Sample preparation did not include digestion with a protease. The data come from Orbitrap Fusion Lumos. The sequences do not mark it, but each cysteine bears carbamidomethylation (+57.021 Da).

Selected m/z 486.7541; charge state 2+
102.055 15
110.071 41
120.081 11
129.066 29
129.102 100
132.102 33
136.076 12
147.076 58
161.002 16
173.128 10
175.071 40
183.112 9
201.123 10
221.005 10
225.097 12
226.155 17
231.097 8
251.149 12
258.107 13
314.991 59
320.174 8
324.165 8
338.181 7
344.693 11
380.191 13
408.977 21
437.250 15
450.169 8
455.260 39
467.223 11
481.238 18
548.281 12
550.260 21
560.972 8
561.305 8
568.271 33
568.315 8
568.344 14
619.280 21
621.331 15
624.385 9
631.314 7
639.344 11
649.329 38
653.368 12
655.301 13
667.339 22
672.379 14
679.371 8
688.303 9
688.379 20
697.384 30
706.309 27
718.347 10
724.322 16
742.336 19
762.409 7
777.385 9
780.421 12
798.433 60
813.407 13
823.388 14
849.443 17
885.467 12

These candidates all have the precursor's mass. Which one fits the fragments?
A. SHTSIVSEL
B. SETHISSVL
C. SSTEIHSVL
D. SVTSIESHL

SSTEIHSVL, candidate C. Matched b and y ions by option: 3 for A, 5 for B, 9 for C and 2 for D.

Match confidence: very high, 99%
Marked peaks:
102.055 → imm E
110.071 → imm H
132.102 → y1+
147.076 → a2+
175.071 → b2+
258.107 → b3-H2O+
324.165 → internal HSV
338.181 → internal IHS
380.191 → internal EIH
437.250 → y4-H2O+
455.260 → y4+
467.223 → internal EIHS
481.238 → internal TEIH
568.344 → y5+
655.301 → b6+
679.371 → y6-H2O+
697.384 → y6+
724.322 → b7-H2O+
742.336 → b7+
780.421 → y7-H2O+
798.433 → y7+
823.388 → b8-H2O+
885.467 → y8+